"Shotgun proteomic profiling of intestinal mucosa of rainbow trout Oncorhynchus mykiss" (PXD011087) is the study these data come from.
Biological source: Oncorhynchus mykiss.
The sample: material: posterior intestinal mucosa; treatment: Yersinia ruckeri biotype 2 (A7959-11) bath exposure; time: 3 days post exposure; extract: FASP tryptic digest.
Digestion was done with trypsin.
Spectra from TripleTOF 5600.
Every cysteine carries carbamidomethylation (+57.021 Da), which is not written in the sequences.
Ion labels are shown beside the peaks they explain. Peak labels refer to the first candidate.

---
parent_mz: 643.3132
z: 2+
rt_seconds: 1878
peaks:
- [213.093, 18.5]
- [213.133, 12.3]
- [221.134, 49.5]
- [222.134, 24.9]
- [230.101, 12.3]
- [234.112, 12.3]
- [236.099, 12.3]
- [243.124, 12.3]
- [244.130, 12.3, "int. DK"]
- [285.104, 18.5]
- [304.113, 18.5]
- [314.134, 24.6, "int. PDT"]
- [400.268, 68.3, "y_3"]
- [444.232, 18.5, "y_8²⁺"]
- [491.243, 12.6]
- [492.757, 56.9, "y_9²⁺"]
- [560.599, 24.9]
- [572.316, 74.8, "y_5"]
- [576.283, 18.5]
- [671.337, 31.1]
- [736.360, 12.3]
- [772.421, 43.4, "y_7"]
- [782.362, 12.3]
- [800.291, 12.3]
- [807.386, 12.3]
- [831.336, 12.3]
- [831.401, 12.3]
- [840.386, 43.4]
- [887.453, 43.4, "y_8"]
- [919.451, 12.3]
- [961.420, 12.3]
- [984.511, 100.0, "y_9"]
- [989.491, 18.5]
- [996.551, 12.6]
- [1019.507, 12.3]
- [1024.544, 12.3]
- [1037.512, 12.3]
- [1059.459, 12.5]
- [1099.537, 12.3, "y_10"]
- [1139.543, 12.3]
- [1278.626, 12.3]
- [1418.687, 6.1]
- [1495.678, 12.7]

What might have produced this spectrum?
WDPDTVGDKPR
Probability correct: 99%
Next best: none found

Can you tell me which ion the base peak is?
mz=984.511; ion=y_9; description=the last 9 residues (PDTVGDKPR), charge 1+

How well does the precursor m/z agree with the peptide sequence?
Using the theoretical m/z of 643.3122, one obtains an error of +1.5 ppm.

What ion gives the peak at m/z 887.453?
You are looking at y_8 at m/z 887.453, which corresponds to the last 8 residues (DTVGDKPR), charge 1+.